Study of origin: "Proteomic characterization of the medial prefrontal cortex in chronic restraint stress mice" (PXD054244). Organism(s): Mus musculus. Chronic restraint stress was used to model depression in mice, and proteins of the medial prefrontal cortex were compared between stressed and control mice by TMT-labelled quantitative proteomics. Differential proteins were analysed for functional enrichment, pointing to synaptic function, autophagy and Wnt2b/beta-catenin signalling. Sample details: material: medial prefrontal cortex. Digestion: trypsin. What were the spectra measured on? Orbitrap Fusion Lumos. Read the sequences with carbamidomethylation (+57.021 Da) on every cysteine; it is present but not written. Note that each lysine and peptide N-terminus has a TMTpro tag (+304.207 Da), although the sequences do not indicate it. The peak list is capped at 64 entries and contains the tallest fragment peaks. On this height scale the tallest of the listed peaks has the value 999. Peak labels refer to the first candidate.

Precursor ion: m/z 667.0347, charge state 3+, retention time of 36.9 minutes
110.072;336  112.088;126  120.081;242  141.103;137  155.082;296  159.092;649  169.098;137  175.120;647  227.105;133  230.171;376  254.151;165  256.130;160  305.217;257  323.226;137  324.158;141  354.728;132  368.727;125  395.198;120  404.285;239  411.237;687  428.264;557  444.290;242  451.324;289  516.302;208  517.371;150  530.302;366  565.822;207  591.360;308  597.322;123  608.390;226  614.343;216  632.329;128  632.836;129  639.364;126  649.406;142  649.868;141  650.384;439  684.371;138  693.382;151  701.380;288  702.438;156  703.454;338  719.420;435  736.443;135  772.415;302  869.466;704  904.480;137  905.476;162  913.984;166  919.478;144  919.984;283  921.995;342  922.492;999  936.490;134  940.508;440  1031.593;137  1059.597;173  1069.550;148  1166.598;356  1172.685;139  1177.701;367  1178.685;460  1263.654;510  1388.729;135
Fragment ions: 175.120 y1 +R; 428.264 y4 +PGV; 614.343 y5 +W; 701.380 y6 +S; 772.415 y7 +A; 869.466 y8 +P; 940.508 y9 +A; 1069.550 y10 +E; 1166.598 y11 +P; 1263.654 y12 +P; 632.329 y12²⁺; 608.390 b2 +RF; 736.443 b3 +Q; 368.727 b3²⁺; 1059.597 b6 +PPE; 530.302 b6²⁺; 565.822 b7²⁺ +A; 649.868 b9²⁺ +PA; 693.382 b10²⁺ +S; 411.237 y4-NH3; 597.322 y5-NH3; 922.492 y9-H2O; 591.360 b2-NH3; 719.420 b3-NH3; 684.371 b10-H2O²⁺; 904.480 b14-NH3²⁺; 141.103 AP-CO internal; 155.082 PG internal; 169.098 AP internal; 227.105 PE internal; 254.151 PGV internal; 256.130 PAS internal; 324.158 PPE internal; 395.198 PPEA internal; 112.088 immonium R-NH3; 120.081 immonium F; 159.092 immonium W; 305.217 intact tag; 632.836 y12²⁺ iso1
Assignment: RFQPPEAPASWPGVR (confidence 99%)
Mods: only the fixed ones; Chemical formula: C86[13C]7H140N24[15N]2O23; Theoretical neutral mass: 1998.0760 Da; Precursor error: +3.1 ppm; Intensity explained: 66%; Backbone bonds with an ion: 11 of 14; Observed mass: 1998.082 Da; Stretches of unproven order: R1-F2, P12-V14